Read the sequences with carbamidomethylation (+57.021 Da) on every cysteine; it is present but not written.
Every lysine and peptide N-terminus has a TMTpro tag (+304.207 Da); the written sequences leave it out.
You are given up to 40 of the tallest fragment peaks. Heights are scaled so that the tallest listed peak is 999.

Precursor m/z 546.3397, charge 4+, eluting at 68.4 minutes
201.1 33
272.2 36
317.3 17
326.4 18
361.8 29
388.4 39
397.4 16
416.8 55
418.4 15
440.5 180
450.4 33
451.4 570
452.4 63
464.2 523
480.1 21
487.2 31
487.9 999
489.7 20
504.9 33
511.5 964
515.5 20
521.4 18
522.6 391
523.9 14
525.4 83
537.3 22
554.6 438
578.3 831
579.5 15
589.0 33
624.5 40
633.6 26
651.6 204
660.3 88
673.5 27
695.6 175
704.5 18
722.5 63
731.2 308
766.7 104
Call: KPGSVVAAAAAEAK, secure
Mods: only the fixed ones; Theoretical neutral mass: 2181.3303 Da; Error: -0.3 ppm; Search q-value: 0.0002; Protein: Methyl-CpG-binding protein 2 (Mecp2, Q9Z2D6); Organism: Mus musculus; Precursor neutral mass: 2181.330 Da; Residues the ladder does not order: K1-V6
Ions assigned:
  361.8 y4^2
  451.4 y1
  452.4 y1 M+1
  522.6 y2
  589.0 b6^2
  624.5 b7^2
  633.6 y3-H2O
  651.6 y3
  660.3 b8^2
  695.6 b9^2
  722.5 y4
  731.2 b10^2
  766.7 b11^2

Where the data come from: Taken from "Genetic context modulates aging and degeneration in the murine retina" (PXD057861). organism=Mus musculus. Proteolysis was carried out with trypsin. Spectra were acquired by CID fragmentation; the instrument was Orbitrap Eclipse. MS2 resolution: low (0.5 m/z tolerance).